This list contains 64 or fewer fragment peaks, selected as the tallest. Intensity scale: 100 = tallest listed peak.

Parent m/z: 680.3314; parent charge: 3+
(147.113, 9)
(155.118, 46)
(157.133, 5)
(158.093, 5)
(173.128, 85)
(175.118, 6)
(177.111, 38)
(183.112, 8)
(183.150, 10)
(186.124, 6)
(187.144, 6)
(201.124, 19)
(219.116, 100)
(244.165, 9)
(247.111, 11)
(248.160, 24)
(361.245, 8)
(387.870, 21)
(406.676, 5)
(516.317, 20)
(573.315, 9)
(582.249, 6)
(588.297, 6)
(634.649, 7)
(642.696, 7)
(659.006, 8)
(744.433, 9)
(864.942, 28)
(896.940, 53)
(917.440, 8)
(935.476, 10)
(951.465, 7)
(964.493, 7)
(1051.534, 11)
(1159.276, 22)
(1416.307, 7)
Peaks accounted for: 219.116 (a2+), 896.940 (y16++), 864.942 (y16-CH4SO++), 248.160 (y2+), 1051.534 (y9+), 247.111 (b2+), 147.113 (y1+), 183.112 (b2-CH4SO+), 361.245 (y3+), 964.493 (y8+)
Top hit: M[Oxidation]VGEGRDNLSDDIM[Oxidation]LLTK (90%)
Formula: C83H143N23O32S2
Calculated monoisotopic mass: 2037.9711 Da
Mass error: +0.6 ppm
Backbone bonds with an ion: 6 of 17
Neutral mass: 2037.972 Da
Order taken from the database: M1-V2, G3-L9, D11-L15

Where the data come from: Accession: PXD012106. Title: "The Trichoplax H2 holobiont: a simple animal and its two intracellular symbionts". Derived from Trichoplax sp. H2. Conditions of this sample: material: whole animals. Proteolytic enzyme: trypsin. Measured on Q Exactive (HCD).